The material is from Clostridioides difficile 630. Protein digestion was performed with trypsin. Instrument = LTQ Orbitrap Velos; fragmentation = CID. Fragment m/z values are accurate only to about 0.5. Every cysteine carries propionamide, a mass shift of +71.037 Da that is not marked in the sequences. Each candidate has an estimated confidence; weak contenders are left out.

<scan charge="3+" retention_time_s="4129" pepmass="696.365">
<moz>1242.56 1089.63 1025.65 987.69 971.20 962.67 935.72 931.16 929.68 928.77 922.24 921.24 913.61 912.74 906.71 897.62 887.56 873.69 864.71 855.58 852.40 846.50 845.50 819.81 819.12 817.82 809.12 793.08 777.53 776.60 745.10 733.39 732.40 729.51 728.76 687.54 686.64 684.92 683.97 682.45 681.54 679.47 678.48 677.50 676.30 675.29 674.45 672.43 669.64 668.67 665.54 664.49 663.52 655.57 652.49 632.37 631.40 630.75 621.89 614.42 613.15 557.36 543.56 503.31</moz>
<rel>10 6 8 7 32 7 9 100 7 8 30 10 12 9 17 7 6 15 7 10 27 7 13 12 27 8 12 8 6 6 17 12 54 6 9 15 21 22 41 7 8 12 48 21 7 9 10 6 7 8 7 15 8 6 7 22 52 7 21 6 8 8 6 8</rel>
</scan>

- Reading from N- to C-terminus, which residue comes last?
  K, lysine.

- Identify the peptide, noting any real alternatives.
  LIDEQGKLTDEITQNIEK
Assignment confidence: very strong, 99%
Competing matches: -

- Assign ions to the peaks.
  503.31: y4+ | 557.36: b10++ | 614.42: y5-NH3+ | 621.89: b11++ | 631.40: y5+ | 632.37: y5+ isotope | 652.49: y11++ | 678.48: b12++ | 728.76: b13++ | 732.40: y6+ | 733.39: y6+ isotope | 745.10: y13++ | 793.08: b14++ | 809.12: y14++ | 845.50: y7+ | 846.50: y7+ isotope | 873.69: y15++ | 897.62: b8+ | 906.71: b16++ | 931.16: y16++ | 971.20: b17++ | 987.69: y17++ | 1089.63: y9+ | 1242.56: b11+

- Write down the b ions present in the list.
  b8, b10, b11, b12, b13, b14, b16 and b17.